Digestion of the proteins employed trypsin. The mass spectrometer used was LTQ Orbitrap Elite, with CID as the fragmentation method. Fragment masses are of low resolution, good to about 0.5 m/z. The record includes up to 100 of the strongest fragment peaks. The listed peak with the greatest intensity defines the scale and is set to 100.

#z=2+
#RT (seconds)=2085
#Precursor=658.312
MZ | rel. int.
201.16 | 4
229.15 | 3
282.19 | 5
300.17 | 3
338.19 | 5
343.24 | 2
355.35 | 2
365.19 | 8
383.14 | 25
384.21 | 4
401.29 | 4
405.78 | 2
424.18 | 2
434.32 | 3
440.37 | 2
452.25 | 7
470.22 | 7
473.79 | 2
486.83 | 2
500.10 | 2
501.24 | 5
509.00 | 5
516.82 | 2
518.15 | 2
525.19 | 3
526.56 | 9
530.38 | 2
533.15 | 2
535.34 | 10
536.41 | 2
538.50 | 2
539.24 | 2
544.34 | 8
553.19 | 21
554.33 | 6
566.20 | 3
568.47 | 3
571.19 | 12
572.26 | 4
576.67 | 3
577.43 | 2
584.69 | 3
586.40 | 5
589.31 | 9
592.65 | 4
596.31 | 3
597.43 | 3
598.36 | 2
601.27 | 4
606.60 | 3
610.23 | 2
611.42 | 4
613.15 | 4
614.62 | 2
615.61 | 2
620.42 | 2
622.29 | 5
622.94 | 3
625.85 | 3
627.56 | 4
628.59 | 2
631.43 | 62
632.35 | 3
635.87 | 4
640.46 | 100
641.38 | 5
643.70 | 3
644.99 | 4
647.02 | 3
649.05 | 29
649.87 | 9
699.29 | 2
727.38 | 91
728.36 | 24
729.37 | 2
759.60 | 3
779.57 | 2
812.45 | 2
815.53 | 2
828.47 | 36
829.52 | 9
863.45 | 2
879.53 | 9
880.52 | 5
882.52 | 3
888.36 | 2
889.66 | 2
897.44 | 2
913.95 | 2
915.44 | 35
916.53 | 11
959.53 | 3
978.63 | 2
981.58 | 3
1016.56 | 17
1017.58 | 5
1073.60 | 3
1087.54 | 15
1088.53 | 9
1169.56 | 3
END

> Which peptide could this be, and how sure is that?
EVATSTPEYYR - 99%

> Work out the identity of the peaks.
338.19  y2+
501.24  y3+
727.38  y5+
828.47  y6+
915.44  y7+
1016.56  y8+
1087.54  y9+
544.34  y9++
229.15  b2+
300.17  b3+
401.29  b4+
589.31  b6+
535.34  y9-H2O++
1169.56  y10-NH3+
282.19  b3-H2O+
383.14  b4-H2O+
470.22  b5-H2O+
201.16  a2+
384.21  b4-H2O+ 13C
728.36  y5+ 13C
829.52  y6+ 13C
916.53  y7+ 13C
1017.58  y8+ 13C
1088.53  y9+ 13C

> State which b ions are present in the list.
b2, b3, b4 and b6.

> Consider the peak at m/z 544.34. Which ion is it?
It is y9++ at m/z 544.34: the last 9 residues (ATSTPEYYR), charge 2+.

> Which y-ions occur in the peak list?
y2, y3, y5, y6, y7, y8 and y9.